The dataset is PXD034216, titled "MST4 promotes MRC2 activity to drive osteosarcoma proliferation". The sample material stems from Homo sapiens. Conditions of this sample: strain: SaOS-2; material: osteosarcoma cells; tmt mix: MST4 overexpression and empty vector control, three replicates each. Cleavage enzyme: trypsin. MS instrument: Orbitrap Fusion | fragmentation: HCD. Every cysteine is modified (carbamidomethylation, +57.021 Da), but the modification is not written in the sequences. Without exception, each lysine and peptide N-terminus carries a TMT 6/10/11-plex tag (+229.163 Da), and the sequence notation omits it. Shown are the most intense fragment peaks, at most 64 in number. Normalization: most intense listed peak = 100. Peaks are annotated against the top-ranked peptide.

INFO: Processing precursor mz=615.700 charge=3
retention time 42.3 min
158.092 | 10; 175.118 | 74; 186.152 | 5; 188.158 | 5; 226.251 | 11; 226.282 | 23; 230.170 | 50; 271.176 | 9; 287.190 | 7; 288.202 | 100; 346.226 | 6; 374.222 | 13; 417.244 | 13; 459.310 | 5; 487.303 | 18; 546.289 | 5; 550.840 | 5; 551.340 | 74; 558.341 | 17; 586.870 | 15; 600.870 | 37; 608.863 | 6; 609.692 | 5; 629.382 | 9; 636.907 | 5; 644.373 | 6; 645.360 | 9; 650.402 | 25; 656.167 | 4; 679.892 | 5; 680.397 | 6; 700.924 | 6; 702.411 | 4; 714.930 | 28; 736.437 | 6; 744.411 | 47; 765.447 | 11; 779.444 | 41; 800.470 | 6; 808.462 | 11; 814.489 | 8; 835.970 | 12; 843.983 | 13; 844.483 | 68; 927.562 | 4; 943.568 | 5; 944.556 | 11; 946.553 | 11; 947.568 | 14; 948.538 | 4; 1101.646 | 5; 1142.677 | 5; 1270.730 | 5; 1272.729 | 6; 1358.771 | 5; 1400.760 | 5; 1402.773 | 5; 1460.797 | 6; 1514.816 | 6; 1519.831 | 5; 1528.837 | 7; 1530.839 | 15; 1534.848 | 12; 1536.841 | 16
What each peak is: [(175.118, "y1"), (288.202, "y2"), (417.244, "y3"), (546.289, "y4"), (645.360, "y5"), (608.863, "y8 2+"), (644.373, "y9 2+"), (1358.771, "y10"), (679.892, "y10 2+"), (736.437, "y11 2+"), (287.190, "b1"), (374.222, "b2"), (487.303, "b3"), (558.341, "b4"), (629.382, "b5"), (744.411, "b6"), (1101.646, "b7"), (551.340, "b7 2+"), (600.870, "b8 2+"), (650.402, "b9 2+"), (714.930, "b10 2+"), (779.444, "b11 2+"), (158.092, "y1-NH3"), (271.176, "y2-NH3"), (1270.730, "y9-NH3"), (346.226, "a2"), (459.310, "a3"), (609.692, "parent-H2O 3+"), (230.170, "cleaved tag"), (680.397, "y10 2+ isotope")]
Possible peptides:
1. GSLAADKVVEEIR (almost certain, 99%)
PTMs: only the fixed ones | Formula: C75[13C]8H143N19[15N]2O25 | Theoretical neutral mass: 1844.0773 Da | Bond coverage: 12 of 12 | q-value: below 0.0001 | Organism: Homo sapiens | Stretches of unproven order: none